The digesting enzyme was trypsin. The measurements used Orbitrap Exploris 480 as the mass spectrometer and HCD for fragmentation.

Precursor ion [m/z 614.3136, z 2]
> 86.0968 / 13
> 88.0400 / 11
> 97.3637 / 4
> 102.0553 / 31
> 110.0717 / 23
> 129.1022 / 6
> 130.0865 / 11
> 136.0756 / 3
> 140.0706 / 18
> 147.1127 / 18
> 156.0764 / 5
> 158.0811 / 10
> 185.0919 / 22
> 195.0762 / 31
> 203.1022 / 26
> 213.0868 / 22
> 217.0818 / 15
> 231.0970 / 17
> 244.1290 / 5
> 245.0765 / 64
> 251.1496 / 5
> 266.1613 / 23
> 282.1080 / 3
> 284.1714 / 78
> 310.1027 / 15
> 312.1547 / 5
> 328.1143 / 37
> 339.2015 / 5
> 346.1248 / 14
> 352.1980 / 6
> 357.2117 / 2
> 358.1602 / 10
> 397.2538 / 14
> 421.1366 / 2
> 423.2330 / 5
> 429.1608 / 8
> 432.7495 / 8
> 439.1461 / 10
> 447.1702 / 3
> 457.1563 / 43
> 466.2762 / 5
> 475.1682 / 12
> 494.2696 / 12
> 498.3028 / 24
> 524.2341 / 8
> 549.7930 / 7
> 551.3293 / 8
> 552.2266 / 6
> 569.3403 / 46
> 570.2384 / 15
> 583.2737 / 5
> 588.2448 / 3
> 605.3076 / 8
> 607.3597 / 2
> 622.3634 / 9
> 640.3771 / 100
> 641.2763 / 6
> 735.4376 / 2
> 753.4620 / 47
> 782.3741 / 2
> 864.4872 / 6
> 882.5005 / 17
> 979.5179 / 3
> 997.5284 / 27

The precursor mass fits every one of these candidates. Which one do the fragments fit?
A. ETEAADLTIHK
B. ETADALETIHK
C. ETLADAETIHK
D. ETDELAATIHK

Answer D: ETDELAATIHK.

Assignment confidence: 0.99
Labelled peaks: y1 (147.1127), y2 (284.1714), y3 (397.2538), y4 (498.3028), y5 (569.3403), y6 (640.3771), y7 (753.4620), y8 (882.5005), y9 (997.5284), y10++ (549.7930), b2 (231.0970), b3 (346.1248), b4 (475.1682), b5 (588.2448), y1-H2O (129.1022), y1-NH3 (130.0865), y2-H2O (266.1613), y5-H2O (551.3293), y6-H2O (622.3634), y8-H2O (864.4872), y8-H2O++ (432.7495), y9-H2O (979.5179), b2-H2O (213.0868), b3-H2O (328.1143), b4-H2O (457.1563), b5-H2O (570.2384), b6-H2O (641.2763), a1 (102.0553), a2 (203.1022), a4 (447.1702), p-H2O++ (605.3076), internal TD (217.0818), internal AAT (244.1290), internal DE (245.0765), internal IH (251.1496), internal TIH (352.1980), internal LAAT (357.2117), internal DEL (358.1602), internal ATIH (423.2330), imm(L/I) (86.0968), imm(D) (88.0400), imm(H) (110.0717)